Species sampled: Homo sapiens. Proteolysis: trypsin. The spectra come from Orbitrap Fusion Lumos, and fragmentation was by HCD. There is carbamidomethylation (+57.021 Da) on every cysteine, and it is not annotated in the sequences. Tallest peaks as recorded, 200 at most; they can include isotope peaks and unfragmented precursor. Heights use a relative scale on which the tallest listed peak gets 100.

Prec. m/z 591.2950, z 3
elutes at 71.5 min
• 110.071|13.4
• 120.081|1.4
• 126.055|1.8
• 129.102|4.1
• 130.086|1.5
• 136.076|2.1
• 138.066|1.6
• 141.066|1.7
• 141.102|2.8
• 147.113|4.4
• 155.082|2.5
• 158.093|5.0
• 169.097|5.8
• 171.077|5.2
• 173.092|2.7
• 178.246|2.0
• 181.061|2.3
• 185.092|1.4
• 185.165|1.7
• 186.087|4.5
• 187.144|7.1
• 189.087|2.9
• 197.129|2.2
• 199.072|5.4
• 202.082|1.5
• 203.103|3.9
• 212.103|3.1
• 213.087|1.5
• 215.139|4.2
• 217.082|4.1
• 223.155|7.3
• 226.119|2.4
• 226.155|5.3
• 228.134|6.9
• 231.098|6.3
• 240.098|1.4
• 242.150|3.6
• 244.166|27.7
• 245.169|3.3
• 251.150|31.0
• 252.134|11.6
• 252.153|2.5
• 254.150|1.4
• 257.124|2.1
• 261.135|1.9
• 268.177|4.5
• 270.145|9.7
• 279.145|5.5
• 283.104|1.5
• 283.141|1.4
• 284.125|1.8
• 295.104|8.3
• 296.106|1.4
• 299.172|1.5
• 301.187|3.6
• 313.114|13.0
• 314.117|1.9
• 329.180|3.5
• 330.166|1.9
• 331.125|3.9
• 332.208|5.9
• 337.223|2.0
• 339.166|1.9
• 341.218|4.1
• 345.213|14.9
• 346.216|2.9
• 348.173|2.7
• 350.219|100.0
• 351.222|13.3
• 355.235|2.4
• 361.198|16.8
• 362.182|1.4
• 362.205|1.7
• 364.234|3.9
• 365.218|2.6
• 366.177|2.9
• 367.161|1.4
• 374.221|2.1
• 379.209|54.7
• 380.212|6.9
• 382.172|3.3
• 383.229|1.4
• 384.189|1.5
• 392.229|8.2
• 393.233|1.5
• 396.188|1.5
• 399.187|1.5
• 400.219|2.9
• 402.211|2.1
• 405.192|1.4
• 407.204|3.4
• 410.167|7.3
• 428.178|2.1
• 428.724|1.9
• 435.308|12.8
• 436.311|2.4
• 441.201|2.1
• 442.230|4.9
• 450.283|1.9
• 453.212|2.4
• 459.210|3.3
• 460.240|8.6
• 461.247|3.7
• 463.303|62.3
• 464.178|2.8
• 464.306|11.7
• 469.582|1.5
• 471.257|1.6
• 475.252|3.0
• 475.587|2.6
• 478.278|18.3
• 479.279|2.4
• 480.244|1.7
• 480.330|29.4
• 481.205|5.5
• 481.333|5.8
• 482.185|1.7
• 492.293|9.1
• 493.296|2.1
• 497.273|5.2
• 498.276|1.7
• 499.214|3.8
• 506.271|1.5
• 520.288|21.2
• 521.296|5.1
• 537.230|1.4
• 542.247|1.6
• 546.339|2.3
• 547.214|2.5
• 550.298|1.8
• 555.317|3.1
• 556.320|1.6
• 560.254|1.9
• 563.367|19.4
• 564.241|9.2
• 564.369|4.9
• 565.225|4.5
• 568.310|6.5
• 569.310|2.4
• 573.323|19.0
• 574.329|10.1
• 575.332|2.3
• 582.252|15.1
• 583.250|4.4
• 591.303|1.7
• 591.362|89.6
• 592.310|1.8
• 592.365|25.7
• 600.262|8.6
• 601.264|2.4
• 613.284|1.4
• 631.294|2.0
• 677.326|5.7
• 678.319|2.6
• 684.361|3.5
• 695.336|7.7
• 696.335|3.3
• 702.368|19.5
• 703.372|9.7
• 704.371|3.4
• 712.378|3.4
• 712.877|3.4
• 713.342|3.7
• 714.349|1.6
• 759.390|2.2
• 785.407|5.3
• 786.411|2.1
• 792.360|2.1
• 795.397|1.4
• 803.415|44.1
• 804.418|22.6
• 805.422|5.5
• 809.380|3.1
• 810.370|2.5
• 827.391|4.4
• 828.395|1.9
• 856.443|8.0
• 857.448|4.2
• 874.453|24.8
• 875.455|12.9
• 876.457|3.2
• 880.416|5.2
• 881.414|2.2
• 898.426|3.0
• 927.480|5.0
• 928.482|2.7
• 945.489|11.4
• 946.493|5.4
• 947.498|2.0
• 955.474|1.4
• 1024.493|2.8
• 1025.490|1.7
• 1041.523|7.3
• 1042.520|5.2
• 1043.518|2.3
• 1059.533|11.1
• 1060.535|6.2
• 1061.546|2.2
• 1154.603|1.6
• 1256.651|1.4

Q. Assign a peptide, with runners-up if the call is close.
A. ESNPATINAATELDTPK
Conf.: 0.99

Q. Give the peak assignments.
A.
147.113: y1
244.166: y2
345.213: y3
460.240: y4
573.323: y5
702.368: y6
803.415: y7
402.211: y7++
874.453: y8
945.489: y9
1059.533: y10
217.082: b2
331.125: b3
428.178: b4
499.214: b5
600.262: b6
713.342: b7
827.391: b8
898.426: b9
129.102: y1-H2O
130.086: y1-NH3
226.155: y2-H2O
442.230: y4-H2O
555.317: y5-H2O
684.361: y6-H2O
785.407: y7-H2O
856.443: y8-H2O
428.724: y8-H2O++
927.480: y9-H2O
1041.523: y10-H2O
1154.603: y11-H2O
712.378: y14-H2O++
199.072: b2-H2O
313.114: b3-H2O
410.167: b4-H2O
481.205: b5-H2O
482.185: b5-NH3
582.252: b6-H2O
695.336: b7-H2O
809.380: b8-H2O
810.370: b8-NH3
880.416: b9-H2O
189.087: a2
252.134: PAT-H2O internal
257.124: NAA internal
270.145: PAT internal
283.141: NPA internal
299.172: INA internal
329.180: TIN internal
330.166: LDT internal
383.229: PATI internal
384.189: NPAT internal
400.219: ATIN internal
459.210: TELD internal
497.273: PATIN internal
568.310: PATINA internal
245.169: y2 M+1
314.117: b3-H2O M+1
346.216: y3 M+1
461.247: y4 M+1
498.276: PATIN internal M+1
556.320: y5-H2O M+1
569.310: PATINA internal M+1
574.329: y5 M+1
575.332: y5 M+2
583.250: b6-H2O M+1
601.264: b6 M+1
696.335: b7-H2O M+1
703.372: y6 M+1
704.371: y6 M+2
712.877: y14-H2O++ M+1
714.349: b7 M+1
786.411: y7-H2O M+1
804.418: y7 M+1
805.422: y7 M+2
828.395: b8 M+1
857.448: y8-H2O M+1
875.455: y8 M+1
876.457: y8 M+2
881.414: b9-H2O M+1
928.482: y9-H2O M+1
946.493: y9 M+1
947.498: y9 M+2
1042.520: y10-H2O M+1
1043.518: y10-H2O M+2
1060.535: y10 M+1
1061.546: y10 M+2

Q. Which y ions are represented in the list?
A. y1, y2, y3, y4, y5, y6, y7, y8, y9 and y10.

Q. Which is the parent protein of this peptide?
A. Tenascin (TNC, P24821), residues 973 to 989.

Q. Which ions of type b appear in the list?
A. b2, b3, b4, b5, b6, b7, b8 and b9.

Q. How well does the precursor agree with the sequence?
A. The deviation from the calculated m/z of 591.2951 is -0.2 ppm.